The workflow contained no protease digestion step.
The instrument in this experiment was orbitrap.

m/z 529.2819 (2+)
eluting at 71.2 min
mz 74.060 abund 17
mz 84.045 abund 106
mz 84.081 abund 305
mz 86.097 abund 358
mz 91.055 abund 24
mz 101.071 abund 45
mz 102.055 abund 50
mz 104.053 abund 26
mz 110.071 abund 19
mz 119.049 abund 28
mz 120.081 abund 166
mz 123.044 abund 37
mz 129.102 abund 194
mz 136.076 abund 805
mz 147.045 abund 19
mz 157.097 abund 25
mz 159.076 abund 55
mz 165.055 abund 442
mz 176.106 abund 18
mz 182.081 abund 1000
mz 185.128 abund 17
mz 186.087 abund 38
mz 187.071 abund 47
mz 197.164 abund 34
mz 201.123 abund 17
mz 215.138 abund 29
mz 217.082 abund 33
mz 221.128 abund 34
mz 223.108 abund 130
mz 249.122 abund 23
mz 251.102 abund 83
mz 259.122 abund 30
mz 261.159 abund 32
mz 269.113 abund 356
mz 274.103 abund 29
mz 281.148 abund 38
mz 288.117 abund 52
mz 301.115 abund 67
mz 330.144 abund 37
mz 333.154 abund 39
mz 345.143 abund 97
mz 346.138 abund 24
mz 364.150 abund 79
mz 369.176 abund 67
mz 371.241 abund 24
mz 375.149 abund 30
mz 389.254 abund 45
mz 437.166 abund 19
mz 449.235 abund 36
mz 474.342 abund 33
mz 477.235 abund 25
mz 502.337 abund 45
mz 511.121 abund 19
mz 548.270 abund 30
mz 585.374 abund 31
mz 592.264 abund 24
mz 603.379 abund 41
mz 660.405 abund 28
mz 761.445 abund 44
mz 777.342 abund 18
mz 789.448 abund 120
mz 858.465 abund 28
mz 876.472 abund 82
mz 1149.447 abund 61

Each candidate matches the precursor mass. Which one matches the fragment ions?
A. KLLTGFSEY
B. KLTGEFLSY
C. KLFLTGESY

C - KLFLTGESY. Matches among the b and y ions: 3 for A, 4 for B and 8 for C.

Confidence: confident
Matched peaks: imm(T) = 74.06; imm(E-H2O) = 84.05; imm(K-NH3) = 84.08; imm(L/I) = 86.10; imm(E) = 102.06; imm(F) = 120.08; imm(Y) = 136.08; TG internal = 159.08; y1+ = 182.08; GE internal = 187.07; LT internal = 215.14; ES internal = 217.08; y2-H2O+ = 251.10; LF internal = 261.16; y2+ = 269.11; GES internal = 274.10; TGE internal = 288.12; b3-H2O+ = 371.24; TGES internal = 375.15; b3+ = 389.25; y4-H2O+ = 437.17; a4+ = 474.34; b4+ = 502.34; b5-H2O+ = 585.37; b5+ = 603.38; b6+ = 660.41; b7+ = 789.45; b8-H2O+ = 858.47; b8+ = 876.47